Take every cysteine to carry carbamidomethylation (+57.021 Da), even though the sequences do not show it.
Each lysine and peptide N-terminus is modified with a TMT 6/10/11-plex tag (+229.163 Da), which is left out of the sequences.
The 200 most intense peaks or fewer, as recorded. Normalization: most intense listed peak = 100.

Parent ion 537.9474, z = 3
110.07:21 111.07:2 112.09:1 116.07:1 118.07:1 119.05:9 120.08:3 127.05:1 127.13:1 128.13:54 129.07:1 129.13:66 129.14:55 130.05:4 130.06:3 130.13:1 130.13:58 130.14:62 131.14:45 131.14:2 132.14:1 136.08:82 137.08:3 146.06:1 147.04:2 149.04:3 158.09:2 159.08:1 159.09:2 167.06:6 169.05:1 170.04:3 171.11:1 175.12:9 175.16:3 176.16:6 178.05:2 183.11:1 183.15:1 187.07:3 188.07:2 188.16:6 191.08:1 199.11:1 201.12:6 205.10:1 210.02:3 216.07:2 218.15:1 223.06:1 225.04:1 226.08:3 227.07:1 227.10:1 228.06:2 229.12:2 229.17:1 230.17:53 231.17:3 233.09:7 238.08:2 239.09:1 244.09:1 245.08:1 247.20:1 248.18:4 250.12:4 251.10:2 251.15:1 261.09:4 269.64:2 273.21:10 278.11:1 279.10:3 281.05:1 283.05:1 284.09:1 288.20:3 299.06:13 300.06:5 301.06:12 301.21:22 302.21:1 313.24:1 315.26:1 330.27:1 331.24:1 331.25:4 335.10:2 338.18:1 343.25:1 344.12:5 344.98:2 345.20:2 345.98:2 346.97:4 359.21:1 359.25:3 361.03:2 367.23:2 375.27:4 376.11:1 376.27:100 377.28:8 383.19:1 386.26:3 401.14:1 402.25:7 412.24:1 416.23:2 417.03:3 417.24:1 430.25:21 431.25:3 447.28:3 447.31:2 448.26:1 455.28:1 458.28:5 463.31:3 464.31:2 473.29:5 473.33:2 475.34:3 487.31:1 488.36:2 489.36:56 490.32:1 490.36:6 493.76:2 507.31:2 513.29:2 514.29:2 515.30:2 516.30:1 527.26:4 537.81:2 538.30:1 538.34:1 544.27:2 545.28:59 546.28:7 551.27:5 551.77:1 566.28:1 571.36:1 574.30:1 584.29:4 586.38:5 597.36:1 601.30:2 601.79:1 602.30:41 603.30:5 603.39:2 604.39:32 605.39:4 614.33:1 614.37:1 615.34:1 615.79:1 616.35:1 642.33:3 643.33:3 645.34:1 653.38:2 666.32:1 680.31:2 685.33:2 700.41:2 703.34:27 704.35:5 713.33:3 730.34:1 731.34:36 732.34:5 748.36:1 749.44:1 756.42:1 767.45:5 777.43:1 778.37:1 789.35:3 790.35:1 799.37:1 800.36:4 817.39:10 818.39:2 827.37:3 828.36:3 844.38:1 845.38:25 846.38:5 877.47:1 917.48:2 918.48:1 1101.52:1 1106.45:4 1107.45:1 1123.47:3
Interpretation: AEDGENYDIK - 99%
Mods: only the fixed ones
Elemental formula: C64[13C]8H112N14[15N]2O25
Monoisotopic mass: 1610.8194 Da
Precursor error: +0.6 ppm
Intensity explained: 76%
Cleavages seen: 9 of 9
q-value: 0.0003
Protein match: Tubulin-specific chaperone A (TBCA, O75347)
Interpreted peaks:
mz,ion
127.13,reporter
128.13,reporter
129.13,reporter
129.14,reporter
130.13,reporter
130.13,reporter
130.14,reporter
131.14,reporter
131.14,reporter
132.14,reporter isotope
136.08,imm(Y)
137.08,imm(Y) isotope
159.08,int. GE-CO
187.07,int. GE
201.12,int. DI-CO
226.08,int. EN-H2O
227.07,int. ED-H2O
229.12,int. DI
230.17,tag ion
231.17,tag ion isotope
244.09,int. EN
245.08,int. ED
250.12,int. NY-CO
251.10,int. YD-CO
273.21,a1+
278.11,int. NY
279.10,int. YD
301.21,b1+
302.21,b1+ isotope
359.25,y1-NH3+
376.27,y1+
377.28,y1+ isotope
402.25,a2+
412.24,b2-H2O+
430.25,b2+
431.25,b2+ isotope
489.36,y2+
490.36,y2+ isotope
527.26,b3-H2O+
545.28,b3+
546.28,b3+ isotope
574.30,a4+
584.29,b4-H2O+
586.38,y3-H2O+
602.30,b4+
603.30,b4+ isotope
604.39,y3+
605.39,y3+ isotope
703.34,a5+
704.35,a5+ isotope
713.33,b5-H2O+
731.34,b5+
732.34,b5+ isotope
749.44,y4-H2O+
767.45,y4+
817.39,a6+
818.39,a6+ isotope
827.37,b6-H2O+
828.36,b6-NH3+
845.38,b6+
846.38,b6+ isotope
1106.45,b8-NH3+
1107.45,b8-NH3+ isotope
1123.47,b8+

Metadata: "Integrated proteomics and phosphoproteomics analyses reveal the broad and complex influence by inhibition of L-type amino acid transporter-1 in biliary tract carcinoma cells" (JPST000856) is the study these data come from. Species: Homo sapiens. Recorded for this sample: strain: KKU-213; material: biliary tract cancer cells; extract: whole proteome. The sample was digested using trypsin. The spectra were recorded on Q Exactive.